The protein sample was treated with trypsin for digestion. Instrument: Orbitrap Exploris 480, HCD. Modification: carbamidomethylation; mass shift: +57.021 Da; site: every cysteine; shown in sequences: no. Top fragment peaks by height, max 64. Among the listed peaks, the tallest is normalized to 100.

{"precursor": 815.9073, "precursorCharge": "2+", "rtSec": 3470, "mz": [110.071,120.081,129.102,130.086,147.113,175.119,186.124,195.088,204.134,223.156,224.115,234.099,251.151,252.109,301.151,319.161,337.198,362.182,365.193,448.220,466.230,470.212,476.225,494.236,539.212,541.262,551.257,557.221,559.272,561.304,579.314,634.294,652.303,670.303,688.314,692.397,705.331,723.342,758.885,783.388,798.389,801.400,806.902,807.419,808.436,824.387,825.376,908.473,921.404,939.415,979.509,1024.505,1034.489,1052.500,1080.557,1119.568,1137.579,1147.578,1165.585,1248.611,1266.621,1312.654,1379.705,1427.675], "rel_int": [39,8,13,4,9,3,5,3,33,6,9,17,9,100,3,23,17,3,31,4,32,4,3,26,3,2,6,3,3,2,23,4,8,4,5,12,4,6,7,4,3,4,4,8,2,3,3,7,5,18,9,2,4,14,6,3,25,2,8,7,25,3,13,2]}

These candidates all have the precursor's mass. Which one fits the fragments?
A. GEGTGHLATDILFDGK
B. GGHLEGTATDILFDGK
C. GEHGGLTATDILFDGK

Choice B, GGHLEGTATDILFDGK. b and y ions with a match: 19 for A, 27 for B and 20 for C.

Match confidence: 0.99
Fragment ions: 110.071 -> imm H | 120.081 -> imm F | 129.102 -> y1-H2O+ | 130.086 -> y1-NH3+ | 147.113 -> y1+ | 186.124 -> y2-H2O+ | 195.088 -> GH internal | 204.134 -> y2+ | 223.156 -> HL-CO internal | 224.115 -> a3+ | 234.099 -> b3-H2O+ | 251.151 -> HL internal | 252.109 -> b3+ | 301.151 -> y3-H2O+ | 319.161 -> y3+ | 337.198 -> a4+ | 365.193 -> b4+ | 448.220 -> y4-H2O+ | 466.230 -> y4+ | 470.212 -> b10++ | 476.225 -> b5-H2O+ | 494.236 -> b5+ | 551.257 -> b6+ | 561.304 -> y5-H2O+ | 579.314 -> y5+ | 634.294 -> b7-H2O+ | 652.303 -> b7+ | 692.397 -> y6+ | 705.331 -> b8-H2O+ | 723.342 -> b8+ | 758.885 -> y14++ | 806.902 -> precursor-H2O++ | 807.419 -> y7+ | 824.387 -> b9+ | 908.473 -> y8+ | 921.404 -> b10-H2O+ | 939.415 -> b10+ | 979.509 -> y9+ | 1024.505 -> a11+ | 1034.489 -> b11-H2O+ | 1052.500 -> b11+ | 1080.557 -> y10+ | 1119.568 -> y11-H2O+ | 1137.579 -> y11+ | 1147.578 -> b12-H2O+ | 1165.585 -> b12+ | 1248.611 -> y12-H2O+ | 1266.621 -> y12+ | 1312.654 -> b13+ | 1379.705 -> y13+ | 1427.675 -> b14+